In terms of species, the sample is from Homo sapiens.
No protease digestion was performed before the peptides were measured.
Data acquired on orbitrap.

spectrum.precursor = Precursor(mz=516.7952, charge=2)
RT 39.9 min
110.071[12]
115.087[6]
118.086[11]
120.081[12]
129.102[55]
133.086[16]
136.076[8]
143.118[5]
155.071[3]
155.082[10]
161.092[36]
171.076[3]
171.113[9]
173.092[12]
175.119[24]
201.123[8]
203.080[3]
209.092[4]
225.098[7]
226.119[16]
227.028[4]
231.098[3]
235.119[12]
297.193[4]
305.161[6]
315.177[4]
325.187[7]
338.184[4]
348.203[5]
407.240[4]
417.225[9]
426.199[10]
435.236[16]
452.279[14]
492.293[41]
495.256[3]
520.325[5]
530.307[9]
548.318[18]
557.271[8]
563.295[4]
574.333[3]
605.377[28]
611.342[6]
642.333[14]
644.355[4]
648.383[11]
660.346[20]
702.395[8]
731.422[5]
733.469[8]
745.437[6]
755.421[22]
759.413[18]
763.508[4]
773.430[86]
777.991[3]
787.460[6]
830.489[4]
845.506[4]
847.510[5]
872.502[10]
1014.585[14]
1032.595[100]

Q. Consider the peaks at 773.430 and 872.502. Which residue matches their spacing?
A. The peaks are 99.072 apart, matching valine (V) with residue mass 99.068.

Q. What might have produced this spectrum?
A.
  IPHSLPGAVAA - firm

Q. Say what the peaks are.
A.
b8	773.430
y2	161.092
b8-H2O	755.421
b5	548.318
b4	435.236
int PGA	226.119
H immonium	110.071
b9	872.502
b4-H2O	417.225
b5-H2O	530.307
b7	702.395
int PGAV	325.187
a8	745.437
a5	520.325
b3	348.203
a4	407.240
int HSL	338.184

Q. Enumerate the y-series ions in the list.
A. y2.

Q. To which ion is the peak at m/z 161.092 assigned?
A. You are looking at y2 at m/z 161.092, which corresponds to the last 2 residues (AA), charge 1+.